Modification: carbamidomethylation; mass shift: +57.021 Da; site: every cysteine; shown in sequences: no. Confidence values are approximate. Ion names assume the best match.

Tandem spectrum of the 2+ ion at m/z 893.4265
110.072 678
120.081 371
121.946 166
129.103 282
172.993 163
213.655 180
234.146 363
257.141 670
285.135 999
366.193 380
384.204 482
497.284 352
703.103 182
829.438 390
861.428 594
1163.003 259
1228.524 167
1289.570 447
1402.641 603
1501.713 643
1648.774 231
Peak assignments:
234.146 y2
1289.570 y12
1402.641 y13
1501.713 y14
1648.774 y15
285.135 b2
384.204 b3
497.284 b4
129.103 y1-H2O
366.193 b3-H2O
257.141 a2
110.072 imm. H
120.081 imm. F
Best match: HFVITTNGDSGEFFSK
Match probability: 0.90
Intensity explained: 76%
Bonds covered: 5 of 15
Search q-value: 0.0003
Source protein: MIOREX complex component 9 (MRX9, Q07349)
Measured neutral mass: 1784.838 Da
Stretches of unproven order: T5-F14, S15-K16

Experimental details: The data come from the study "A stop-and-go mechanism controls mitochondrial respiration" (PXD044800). The sample under study is from Saccharomyces cerevisiae. The sample: material: mitochondria. Proteolysis was carried out with trypsin. Which instrument? Orbitrap Exploris 480.